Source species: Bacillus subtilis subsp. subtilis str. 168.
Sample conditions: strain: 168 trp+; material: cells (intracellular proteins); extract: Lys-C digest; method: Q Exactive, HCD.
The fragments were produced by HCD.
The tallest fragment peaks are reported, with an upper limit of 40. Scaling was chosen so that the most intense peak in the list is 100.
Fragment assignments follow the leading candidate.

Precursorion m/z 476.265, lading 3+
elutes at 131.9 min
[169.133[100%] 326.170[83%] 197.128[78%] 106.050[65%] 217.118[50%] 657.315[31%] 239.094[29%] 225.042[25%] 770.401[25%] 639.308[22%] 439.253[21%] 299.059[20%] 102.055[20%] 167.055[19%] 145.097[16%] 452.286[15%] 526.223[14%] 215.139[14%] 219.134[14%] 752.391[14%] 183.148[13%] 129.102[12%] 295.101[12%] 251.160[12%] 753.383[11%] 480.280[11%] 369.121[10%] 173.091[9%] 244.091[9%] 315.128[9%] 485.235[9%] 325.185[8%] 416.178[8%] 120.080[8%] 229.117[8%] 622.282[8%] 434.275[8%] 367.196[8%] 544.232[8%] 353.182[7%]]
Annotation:
y1: 106.050
y2: 219.134
b2: 173.091
b4: 416.178
b6: 544.232
b7: 657.315
b8: 770.401
b6-H2O: 526.223
b7-H2O: 639.308
b8-H2O: 752.391
b8-NH3: 753.383
a2: 145.097
int ADQ: 315.128
int PVE: 326.170
int IPVE: 439.253
Imm-E: 102.055
Leading candidate: TADQAGLIIPVEIS, probability 99%
Elemental formula: C63H107N15O22
Intensity explained: 43%
Bond coverage: 7 of 13
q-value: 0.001
Protein: Large ribosomal subunit protein uL11 (rplK, Q06796)
Residues: 46-59
Species: Bacillus subtilis
Cleavage: one end was not made by the enzyme